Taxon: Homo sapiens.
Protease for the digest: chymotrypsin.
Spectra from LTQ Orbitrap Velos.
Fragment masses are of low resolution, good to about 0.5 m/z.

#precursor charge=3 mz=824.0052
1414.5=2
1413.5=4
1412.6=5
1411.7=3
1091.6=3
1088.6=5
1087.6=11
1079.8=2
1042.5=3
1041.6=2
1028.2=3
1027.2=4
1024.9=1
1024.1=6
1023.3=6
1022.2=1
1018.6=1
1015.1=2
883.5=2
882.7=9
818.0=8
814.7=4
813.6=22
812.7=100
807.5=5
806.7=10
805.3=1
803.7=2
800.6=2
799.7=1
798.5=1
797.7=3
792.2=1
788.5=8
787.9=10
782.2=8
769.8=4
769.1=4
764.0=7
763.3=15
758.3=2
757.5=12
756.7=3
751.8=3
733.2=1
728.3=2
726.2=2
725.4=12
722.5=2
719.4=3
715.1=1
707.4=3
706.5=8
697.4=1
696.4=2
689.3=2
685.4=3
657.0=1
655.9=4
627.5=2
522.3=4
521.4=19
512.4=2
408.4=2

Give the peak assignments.
1041.6 [y8+]; 655.9 [y11++]; 1411.7 [y12+]; 882.7 [y15++]; 1027.2 [y17++]; 1091.6 [y18++]; 689.3 [b5-H2O+]; 521.4 [y8++ or b8-H2O++]; 763.3 [b19-H2O+++ or b19-NH3+++]; 818.0 [precursor-H2O+++]

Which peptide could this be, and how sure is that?
QC(+57.02)EC(+57.02)EHNTTGPDC(+57.02)GKC(+57.02)KKNF
Reliability: 99%

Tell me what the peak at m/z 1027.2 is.
The signal at m/z 1027.2 corresponds to y17++, namely the last 17 residues (CEHNTTGPDCGKCKKNF), charge 2+.

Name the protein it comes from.
Netrin-G2 (NTNG2, Q96CW9), residues 304 to 323.

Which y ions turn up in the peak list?
y8, y11, y12, y15, y17 and y18.